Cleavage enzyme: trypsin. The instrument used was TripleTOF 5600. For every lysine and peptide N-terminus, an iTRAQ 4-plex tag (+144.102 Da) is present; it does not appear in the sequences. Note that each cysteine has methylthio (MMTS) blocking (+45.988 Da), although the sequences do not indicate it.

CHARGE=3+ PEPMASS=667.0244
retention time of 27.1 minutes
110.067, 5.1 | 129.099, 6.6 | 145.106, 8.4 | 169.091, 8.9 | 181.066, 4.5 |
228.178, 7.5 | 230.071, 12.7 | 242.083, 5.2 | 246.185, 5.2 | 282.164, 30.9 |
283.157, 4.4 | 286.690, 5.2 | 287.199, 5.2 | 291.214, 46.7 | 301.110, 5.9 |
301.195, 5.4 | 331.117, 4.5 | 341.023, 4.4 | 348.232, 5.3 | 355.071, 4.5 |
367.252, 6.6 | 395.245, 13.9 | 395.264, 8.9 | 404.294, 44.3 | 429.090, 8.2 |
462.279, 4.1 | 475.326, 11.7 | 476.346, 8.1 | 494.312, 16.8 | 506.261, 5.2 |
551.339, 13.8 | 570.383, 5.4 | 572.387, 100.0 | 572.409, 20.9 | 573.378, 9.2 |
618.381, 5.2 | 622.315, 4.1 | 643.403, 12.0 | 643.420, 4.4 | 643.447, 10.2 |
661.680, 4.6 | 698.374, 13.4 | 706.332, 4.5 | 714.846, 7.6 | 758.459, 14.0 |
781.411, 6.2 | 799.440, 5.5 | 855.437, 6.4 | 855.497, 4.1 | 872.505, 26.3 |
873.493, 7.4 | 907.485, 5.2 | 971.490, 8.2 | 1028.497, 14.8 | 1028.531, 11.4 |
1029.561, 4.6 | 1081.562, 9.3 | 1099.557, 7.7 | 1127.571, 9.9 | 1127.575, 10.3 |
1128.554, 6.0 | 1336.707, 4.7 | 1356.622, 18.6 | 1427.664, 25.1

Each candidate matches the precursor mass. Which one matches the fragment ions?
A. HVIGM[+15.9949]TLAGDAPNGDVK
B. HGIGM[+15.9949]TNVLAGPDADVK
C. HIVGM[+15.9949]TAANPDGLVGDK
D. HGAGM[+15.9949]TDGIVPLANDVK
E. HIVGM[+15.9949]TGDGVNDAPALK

E (HIVGM[+15.9949]TGDGVNDAPALK). Matches (b and y ions) = 6 for A, 3 for B, 7 for C, 2 for D and 17 for E.

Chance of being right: 99%
Labelled peaks:
572.387 y4
291.214 y1
404.294 y2
282.164 b1
872.505 y7
1427.664 b13
1356.622 b12
494.312 b3
1028.497 b9
758.459 y6
395.245 b2
551.339 b4
698.374 b5
1127.571 b10
971.490 b8
1099.557 a10
367.252 a2
781.411 b6-H2O
301.110 NDA internal
799.440 b6
643.420 y5